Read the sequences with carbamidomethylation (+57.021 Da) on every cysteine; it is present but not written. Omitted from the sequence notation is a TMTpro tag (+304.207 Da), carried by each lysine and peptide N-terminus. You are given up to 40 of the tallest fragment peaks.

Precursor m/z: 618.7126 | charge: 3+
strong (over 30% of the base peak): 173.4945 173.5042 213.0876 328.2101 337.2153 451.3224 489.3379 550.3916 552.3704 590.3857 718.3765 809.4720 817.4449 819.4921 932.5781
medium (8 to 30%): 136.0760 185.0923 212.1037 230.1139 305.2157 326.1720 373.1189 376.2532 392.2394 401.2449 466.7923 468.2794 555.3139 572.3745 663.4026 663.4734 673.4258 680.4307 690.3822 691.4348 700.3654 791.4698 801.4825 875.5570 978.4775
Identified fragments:
y1	451.3224
b5	819.4921
y2	552.3704
b6	932.5781
b3	590.3857
y4	809.4720
b2	489.3379
y3	680.4307
b1	376.2532
b4	691.4348
b5-H2O	801.4825
internal TQ	230.1139
b4-H2O	673.4258
intact tag	305.2157
y3-NH3	663.4026
b3-H2O	572.3745
y4-H2O	791.4698
internal TQ-H2O	212.1037
Call: ALTTQLIEQTK, probability 99%
Modifications: only the fixed ones | Precursor mass error: +2.2 ppm | Bonds covered: 10 of 10 | Protein: Thimet oligopeptidase (Thop1, Q8C1A5) | Protein positions: 35-45 | Organism: Mus musculus | Order taken from the database: none
Probable second peptide in the scan: YSYVCPDLVK (3+), giving y2 550.3916, b2 555.3139, y3 663.4734, b3 718.3765, b4 817.4449, y5 875.5570

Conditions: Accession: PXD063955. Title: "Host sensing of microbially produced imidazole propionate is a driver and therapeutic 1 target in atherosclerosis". Organism(s): Mus musculus. Protease for the digest: trypsin. Fragmentation by HCD; spectra measured on Orbitrap Fusion.